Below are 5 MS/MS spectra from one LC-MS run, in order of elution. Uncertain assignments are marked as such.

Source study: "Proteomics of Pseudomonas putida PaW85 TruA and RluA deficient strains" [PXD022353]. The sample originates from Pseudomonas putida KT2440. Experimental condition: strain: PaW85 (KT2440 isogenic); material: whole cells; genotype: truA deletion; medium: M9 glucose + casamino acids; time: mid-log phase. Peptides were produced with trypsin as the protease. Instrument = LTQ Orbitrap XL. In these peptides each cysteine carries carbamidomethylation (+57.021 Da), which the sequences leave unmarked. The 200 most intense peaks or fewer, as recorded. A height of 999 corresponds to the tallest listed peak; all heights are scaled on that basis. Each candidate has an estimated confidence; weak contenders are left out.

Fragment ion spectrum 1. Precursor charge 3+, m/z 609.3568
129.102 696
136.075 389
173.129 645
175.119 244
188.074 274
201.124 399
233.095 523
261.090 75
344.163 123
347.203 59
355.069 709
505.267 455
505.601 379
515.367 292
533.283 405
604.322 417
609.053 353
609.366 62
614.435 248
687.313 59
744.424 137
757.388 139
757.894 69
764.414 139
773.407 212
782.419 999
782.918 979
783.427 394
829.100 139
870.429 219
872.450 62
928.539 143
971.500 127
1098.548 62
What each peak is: [(175.119, "y1 +R"), (515.367, "y4 +LVK"), (614.435, "y5 +V"), (870.429, "b7"), (1098.548, "b9 +LD")]
Best match: LRNLEDELDLVLVKR selected as M+1 (very likely)
Chemical formula: C80H141N23O25
Monoisotopic mass: 1824.0469 Da
Cleavages seen: 5 of 14

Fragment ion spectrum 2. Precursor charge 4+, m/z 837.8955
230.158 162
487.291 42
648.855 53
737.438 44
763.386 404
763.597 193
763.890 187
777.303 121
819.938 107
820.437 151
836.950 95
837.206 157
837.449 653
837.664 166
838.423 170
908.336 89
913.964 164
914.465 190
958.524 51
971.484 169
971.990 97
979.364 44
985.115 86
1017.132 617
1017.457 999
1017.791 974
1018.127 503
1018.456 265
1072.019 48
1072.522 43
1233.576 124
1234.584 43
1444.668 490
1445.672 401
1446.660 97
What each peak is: [(487.291, "y5"), (737.438, "y7 +HL"), (648.855, "y11++"), (763.386, "y13++ +ND"), (819.938, "y14++ +I"), (913.964, "y16++ +GM"), (971.484, "y17++ +D"), (1017.132, "y26+++"), (777.303, "internal PPMCQY"), (763.890, "y13++ isotope"), (820.437, "y14++ isotope"), (914.465, "y16++ isotope"), (971.990, "y17++ isotope")]
Best match: IAIPPMCQYMAEDGMINDWHHVHLAGLAR selected as M+2 (toss-up); else IAIPPMCQ[Deamidated]YMAEDGMINDWHHVHLAGLAR selected as M+1 (toss-up)
Either deamidation, or the instrument picked a heavier isotope.

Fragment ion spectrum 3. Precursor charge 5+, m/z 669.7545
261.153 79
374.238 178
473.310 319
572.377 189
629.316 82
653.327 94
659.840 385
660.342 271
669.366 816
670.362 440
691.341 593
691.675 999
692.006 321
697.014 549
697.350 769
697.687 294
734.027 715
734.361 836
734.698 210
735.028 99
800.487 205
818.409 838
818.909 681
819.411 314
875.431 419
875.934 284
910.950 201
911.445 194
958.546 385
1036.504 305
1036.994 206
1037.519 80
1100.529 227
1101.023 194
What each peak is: [(261.153, "y2 +NK"), (374.238, "y3 +L"), (473.310, "y4 +V"), (572.377, "y5 +V"), (800.487, "y7 +DL"), (958.546, "y9 +SA"), (629.316, "b16+++"), (1036.504, "b18++ +AD"), (691.341, "b18+++"), (1100.529, "b19++ +Q"), (734.027, "b19+++"), (691.675, "b18+++ isotope"), (692.006, "b18+++ 2nd isotope"), (734.361, "b19+++ isotope"), (734.698, "b19+++ 2nd isotope"), (735.028, "b19+++ 3rd isotope"), (1101.023, "b19++ isotope")]
Best match: KLDPNLDHESPLHELFADQLASADLVVLNK selected as M+3 (very likely)
Chemical formula: C149H237N39O48
Monoisotopic mass: 3340.7303 Da
Cleavages seen: 9 of 29

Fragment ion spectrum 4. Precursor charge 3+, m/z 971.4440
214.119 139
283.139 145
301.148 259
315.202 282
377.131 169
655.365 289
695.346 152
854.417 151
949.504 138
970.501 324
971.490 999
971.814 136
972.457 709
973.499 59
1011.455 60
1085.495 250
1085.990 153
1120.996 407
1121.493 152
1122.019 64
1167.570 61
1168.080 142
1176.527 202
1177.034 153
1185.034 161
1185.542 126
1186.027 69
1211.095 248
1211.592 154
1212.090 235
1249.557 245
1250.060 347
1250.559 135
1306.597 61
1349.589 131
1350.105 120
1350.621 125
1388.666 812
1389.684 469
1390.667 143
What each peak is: [(854.417, "y7"), (1085.495, "y18++"), (1120.996, "y19++ +A"), (1185.034, "y20++ +Q"), (1249.557, "y21++ +E"), (1349.589, "y23++ +SL"), (1011.455, "y17-NH3++"), (1176.527, "y20-NH3++"), (1085.990, "y18++ isotope"), (1121.493, "y19++ isotope"), (1177.034, "y20-NH3++ isotope"), (1185.542, "y20++ isotope"), (1250.060, "y21++ isotope"), (1250.559, "y21++ 2nd isotope")]
Best match: VDSLEQAMQLINDHEYGN[Deamidated]GTCIFTR (likely); else VDSLEQAMQLIN[Deamidated]DHEYGNGTCIFTR (long shot); else VNSLEEAMQLINDHEYGNGTCIFTR selected as M+1 (long shot)

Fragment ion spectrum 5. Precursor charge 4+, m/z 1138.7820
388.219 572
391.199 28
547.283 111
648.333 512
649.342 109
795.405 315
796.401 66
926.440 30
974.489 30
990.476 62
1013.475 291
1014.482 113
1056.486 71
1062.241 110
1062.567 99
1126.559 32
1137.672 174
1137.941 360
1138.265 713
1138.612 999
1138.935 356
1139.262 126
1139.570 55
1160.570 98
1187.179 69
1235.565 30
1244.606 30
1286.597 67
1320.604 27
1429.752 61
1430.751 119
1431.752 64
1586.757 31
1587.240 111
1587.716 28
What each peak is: [(388.219, "y4"), (648.333, "y6 +PY"), (795.405, "y7 +F"), (926.440, "y8 +M"), (1013.475, "y9 +S"), (1126.559, "y10 +L"), (1286.597, "y11 +C"), (974.489, "b9"), (1160.570, "b10 +W"), (649.342, "y6 isotope"), (796.401, "y7 isotope"), (1014.482, "y9 isotope")]
Best match: DIEAAAQKFWDEQQSFAVTEQP[Oxidation]GKDTYYCLSMFPYPSGK selected as M+3 (toss-up)